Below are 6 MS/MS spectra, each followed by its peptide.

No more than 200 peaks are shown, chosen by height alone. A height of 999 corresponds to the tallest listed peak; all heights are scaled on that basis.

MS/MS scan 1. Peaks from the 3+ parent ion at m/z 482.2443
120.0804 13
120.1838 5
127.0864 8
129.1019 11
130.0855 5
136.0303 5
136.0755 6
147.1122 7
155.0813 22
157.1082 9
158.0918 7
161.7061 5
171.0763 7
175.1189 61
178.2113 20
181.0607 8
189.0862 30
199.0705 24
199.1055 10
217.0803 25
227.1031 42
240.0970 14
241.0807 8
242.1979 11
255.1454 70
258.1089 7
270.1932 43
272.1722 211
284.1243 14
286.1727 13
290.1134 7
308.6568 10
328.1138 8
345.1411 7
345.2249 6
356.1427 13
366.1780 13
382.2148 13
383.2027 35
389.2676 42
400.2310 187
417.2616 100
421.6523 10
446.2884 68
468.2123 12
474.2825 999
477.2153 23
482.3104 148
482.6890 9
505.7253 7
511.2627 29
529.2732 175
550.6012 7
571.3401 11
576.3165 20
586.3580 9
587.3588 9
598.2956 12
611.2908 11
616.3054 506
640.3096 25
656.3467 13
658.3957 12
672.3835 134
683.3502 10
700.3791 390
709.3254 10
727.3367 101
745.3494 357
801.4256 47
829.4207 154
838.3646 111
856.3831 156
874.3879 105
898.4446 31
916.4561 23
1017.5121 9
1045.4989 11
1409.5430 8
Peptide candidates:
  RLFGPEESEQPR, probability 0.99
Chemical formula: C62H97N19O21
Cleavages seen: 10 of 11
Species: Trichoplusia ni
Fragment assignments: b4 at 474.2825 | y5 at 616.3054 | b6 at 700.3791 | y6 at 745.3494 | y2 at 272.1722 | y3 at 400.2310 | y4 at 529.2732 | y7-H2O at 856.3831 | b7 at 829.4207 | a6 at 672.3835 | y7 at 874.3879 | y6-H2O at 727.3367 | b3 at 417.2616 | y2-NH3 at 255.1454 | a4 at 446.2884 | y1 at 175.1189 | a7 at 801.4256 | b2 at 270.1932 | int PE at 227.1031 | a3 at 389.2676 | y3-NH3 at 383.2027 | b8-H2O at 898.4446 | int ES-CO at 189.0862 | y4-H2O at 511.2627 | int ES at 217.0803 | int ES-H2O at 199.0705 | b8 at 916.4561 | y8-H2O++ at 477.2153 | int GP at 155.0813 | int EQ-H2O at 240.0970 | int GPE at 284.1243 | immonium F at 120.0804 | b5++ at 286.1727 | y5-H2O at 598.2956 | a2 at 242.1979 | b9 at 1045.4989 | b5 at 571.3401 | y5++ at 308.6568 | b6-NH3 at 683.3502 | y1-H2O at 157.1082 | b2-NH3++ at 127.0864 | int EQ at 258.1089 | int SEQ at 345.1411 | y1-NH3 at 158.0918

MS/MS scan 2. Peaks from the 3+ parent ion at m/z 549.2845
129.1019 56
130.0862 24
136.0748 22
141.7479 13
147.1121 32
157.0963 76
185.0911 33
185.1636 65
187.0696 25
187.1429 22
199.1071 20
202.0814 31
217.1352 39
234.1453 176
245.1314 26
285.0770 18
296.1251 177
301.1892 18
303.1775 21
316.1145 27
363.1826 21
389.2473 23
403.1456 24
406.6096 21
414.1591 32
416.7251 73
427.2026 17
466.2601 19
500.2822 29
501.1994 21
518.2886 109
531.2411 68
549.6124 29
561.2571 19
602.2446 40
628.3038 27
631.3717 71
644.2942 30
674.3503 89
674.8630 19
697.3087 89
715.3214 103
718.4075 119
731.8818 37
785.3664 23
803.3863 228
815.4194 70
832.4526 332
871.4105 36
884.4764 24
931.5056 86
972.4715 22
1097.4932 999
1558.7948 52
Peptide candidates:
  SPNSDTLVNSIENKK, probability 0.99
Chemical formula: C68H116N20O27
Cleavages seen: 12 of 14
Species: Trichoplusia ni
Fragment assignments: y7 at 832.4526 | y6 at 718.4075 | y4 at 518.2886 | b7 at 715.3214 | y12++ at 674.3503 | b7-H2O at 697.3087 | y8 at 931.5056 | a2 at 157.0963 | y7++ at 416.7251 | y5 at 631.3717 | y7-NH3 at 815.4194 | y1-H2O at 129.1019 | y14 at 1558.7948 | b6 at 602.2446 | b2 at 185.0911 | int PNSD at 414.1591 | y1 at 147.1121 | y4-H2O at 500.2822 | y1-NH3 at 130.0862 | y3 at 389.2473 | b5 at 501.1994 | y8++ at 466.2601

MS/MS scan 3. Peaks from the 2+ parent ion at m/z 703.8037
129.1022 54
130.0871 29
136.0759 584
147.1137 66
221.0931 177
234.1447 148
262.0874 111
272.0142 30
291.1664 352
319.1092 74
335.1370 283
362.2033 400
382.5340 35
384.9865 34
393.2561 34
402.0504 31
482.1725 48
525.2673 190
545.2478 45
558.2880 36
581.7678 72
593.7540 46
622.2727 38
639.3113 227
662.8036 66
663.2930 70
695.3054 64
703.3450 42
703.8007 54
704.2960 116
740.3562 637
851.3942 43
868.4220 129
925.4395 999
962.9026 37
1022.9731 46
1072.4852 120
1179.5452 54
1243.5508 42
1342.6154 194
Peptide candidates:
  YGNM[+15.9949]GQTNYAGSK, probability 0.99
Chemical formula: C58H87N17O22S
Cleavages seen: 12 of 12
Species: Trichoplusia ni
Fragment assignments: y9 at 925.4395 | y7 at 740.3562 | immonium Y at 136.0759 | y4 at 362.2033 | y3 at 291.1664 | b3 at 335.1370 | y6 at 639.3113 | y5 at 525.2673 | b2 at 221.0931 | y2 at 234.1447 | y8 at 868.4220 | y10 at 1072.4852 | int NM[+15.9949] at 262.0874 | int GNM[+15.9949] at 319.1092 | y1 at 147.1137 | precursor-NH3++ at 695.3054 | y12-CH4SO at 1179.5452 | y1-H2O at 129.1022 | precursor++ at 703.8007 | b4 at 482.1725 | y11++ at 593.7540 | y8-NH3 at 851.3942 | y12 at 1243.5508 | y12++ at 622.2727 | y1-NH3 at 130.0871

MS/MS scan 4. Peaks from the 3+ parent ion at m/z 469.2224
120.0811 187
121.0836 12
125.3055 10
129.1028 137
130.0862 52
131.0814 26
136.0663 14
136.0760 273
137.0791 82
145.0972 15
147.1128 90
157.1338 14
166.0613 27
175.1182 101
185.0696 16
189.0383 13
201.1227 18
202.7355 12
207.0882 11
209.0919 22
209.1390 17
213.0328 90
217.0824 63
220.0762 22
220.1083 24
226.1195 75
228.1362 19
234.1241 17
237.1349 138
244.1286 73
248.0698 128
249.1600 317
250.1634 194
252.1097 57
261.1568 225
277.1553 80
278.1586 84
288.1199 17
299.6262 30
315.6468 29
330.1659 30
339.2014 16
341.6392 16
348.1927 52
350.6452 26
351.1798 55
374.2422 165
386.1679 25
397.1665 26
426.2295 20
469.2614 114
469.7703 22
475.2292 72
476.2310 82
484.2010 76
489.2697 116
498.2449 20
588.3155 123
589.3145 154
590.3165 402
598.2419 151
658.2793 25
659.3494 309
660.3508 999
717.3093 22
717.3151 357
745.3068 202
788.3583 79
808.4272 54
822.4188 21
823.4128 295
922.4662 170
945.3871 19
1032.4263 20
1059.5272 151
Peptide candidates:
  SC[+57.0215]VHNFATDLNK, probability 0.99
Chemical formula: C59H92N18O20S
Cleavages seen: 10 of 11
Species: Trichoplusia ni
Fragment assignments: y5 at 590.3165 | a6 at 717.3151 | y2 at 261.1568 | b6 at 745.3068 | immonium F at 120.0811 | y8 at 922.4662 | y3 at 374.2422 | b5 at 598.2419 | y9 at 1059.5272 | y1-H2O at 129.1028 | b2 at 248.0698 | y4 at 489.2697 | y1 at 147.1128 | b4 at 484.2010 | y2-NH3 at 244.1286 | int VHN at 351.1798 | y7 at 808.4272 | y1-NH3 at 130.0862 | int TDL at 330.1659 | b5++ at 299.6262 | int C[+57.0215]VH at 397.1665 | y2++ at 131.0814 | a2 at 220.0762 | int VHNF at 498.2449 | b9 at 1032.4263 | int ATD at 288.1199 | immonium F isotope at 121.0836

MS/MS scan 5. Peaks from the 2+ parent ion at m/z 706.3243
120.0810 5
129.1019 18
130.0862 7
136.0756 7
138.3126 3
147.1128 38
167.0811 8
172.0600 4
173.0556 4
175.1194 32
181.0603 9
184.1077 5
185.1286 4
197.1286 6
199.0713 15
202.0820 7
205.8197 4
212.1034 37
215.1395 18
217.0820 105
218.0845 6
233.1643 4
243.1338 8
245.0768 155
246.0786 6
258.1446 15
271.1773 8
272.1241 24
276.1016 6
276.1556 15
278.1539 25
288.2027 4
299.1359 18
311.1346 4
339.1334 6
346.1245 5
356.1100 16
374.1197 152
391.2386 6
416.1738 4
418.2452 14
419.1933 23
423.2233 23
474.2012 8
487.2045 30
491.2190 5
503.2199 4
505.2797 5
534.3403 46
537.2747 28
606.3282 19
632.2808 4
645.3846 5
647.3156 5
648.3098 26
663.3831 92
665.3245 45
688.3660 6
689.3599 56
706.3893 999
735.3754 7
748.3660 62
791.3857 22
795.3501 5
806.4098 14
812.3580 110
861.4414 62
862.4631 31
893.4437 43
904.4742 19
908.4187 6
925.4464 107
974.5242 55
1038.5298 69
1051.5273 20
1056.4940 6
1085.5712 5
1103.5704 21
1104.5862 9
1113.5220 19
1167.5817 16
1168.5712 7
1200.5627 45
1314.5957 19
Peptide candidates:
  DEELLM[+15.9949]QNFEK, probability 0.99
Chemical formula: C60H94N14O23S
Cleavages seen: 8 of 10
Fragment assignments: b2 at 245.0768 | b3 at 374.1197 | y6 at 812.3580 | y7 at 925.4464 | a2 at 217.0820 | y8 at 1038.5298 | y7-CH4SO at 861.4414 | y6-CH4SO at 748.3660 | y5 at 665.3245 | y1 at 147.1128 | b4 at 487.2045 | y3 at 423.2233 | y9-CH4SO at 1103.5704 | y1-H2O at 129.1019 | int EL-CO at 215.1395 | b3-H2O at 356.1100 | y9 at 1167.5817 | y2 at 276.1556 | y2-H2O at 258.1446 | int EL at 243.1338 | y1-NH3 at 130.0862 | y7-NH3 at 908.4187 | int M[+15.9949]Q at 276.1016 | b2 isotope at 246.0786 | a2 isotope at 218.0845 | y5-H2O at 647.3156 | a3 at 346.1245 | immonium F at 120.0810

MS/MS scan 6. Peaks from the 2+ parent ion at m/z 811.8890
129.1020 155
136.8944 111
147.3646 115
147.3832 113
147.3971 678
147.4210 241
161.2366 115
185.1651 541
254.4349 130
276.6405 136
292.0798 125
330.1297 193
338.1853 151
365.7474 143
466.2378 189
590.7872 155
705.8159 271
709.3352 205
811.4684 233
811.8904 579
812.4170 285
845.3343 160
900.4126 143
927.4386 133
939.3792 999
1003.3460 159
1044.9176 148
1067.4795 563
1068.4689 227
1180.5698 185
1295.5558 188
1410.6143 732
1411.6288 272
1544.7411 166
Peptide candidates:
  IVDDLKDDNEQYR, probability 0.99
Chemical formula: C68H107N19O27
Cleavages seen: 7 of 12
Fragment assignments: y7 at 939.3792 | y11 at 1410.6143 | precursor++ at 811.8904 | y8 at 1067.4795 | a2 at 185.1651 | y11 isotope at 1411.6288 | y11++ at 705.8159 | y5 at 709.3352 | int VDD at 330.1297 | y3 at 466.2378 | y9 at 1180.5698 | y9++ at 590.7872 | y2 at 338.1853

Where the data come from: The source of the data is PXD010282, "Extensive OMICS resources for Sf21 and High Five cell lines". The study covers Spodoptera frugiperda and Trichoplusia ni. Protease used: trypsin. These are deconvoluted peaks, so an ion of higher charge, the precursor included, can appear at its 1+ m/z.